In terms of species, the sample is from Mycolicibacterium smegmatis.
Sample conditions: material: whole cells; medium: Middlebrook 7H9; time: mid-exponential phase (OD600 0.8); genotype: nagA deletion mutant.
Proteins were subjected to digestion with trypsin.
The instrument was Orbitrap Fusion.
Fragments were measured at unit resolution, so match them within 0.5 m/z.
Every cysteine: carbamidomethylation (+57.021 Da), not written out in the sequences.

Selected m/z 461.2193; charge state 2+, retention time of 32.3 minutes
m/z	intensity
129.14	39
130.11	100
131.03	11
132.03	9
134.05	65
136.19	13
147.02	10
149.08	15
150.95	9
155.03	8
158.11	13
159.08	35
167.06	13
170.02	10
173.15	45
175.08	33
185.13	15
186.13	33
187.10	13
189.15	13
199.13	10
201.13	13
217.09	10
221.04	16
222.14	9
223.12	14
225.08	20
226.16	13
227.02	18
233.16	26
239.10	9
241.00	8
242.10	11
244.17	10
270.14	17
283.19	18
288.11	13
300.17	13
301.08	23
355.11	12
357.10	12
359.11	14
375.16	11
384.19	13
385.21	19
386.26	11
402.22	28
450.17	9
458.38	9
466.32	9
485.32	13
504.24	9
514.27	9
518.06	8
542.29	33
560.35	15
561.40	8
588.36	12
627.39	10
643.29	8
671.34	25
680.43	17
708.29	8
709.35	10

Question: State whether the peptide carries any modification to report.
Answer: No, nothing to report.

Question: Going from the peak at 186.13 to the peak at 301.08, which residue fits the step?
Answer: Observed 114.95, residue mass 115.03, matched to aspartate (D).

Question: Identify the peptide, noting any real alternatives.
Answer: GKDTWTVD
How sure: 99%
Other possibilities: none in contention

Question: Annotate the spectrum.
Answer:
mz,ion
134.05,y(1)
159.08,imm. W
186.13,b(2)
402.22,b(4)
233.16,y(2)
671.34,b(6)-H2O
301.08,b(3)
385.21,b(4)-NH3
283.19,b(3)-H2O
384.19,b(4)-H2O
158.11,a(2)
588.36,b(5)

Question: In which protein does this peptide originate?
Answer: Thiamine pyrophosphate enzyme-like TPP-binding protein (MSMEI_4527, I7GCM1), residues 353 to 360; number of other genes with the same peptide: 1.

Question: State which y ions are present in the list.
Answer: y1 and y2.

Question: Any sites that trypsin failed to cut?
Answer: n = 1; after K2.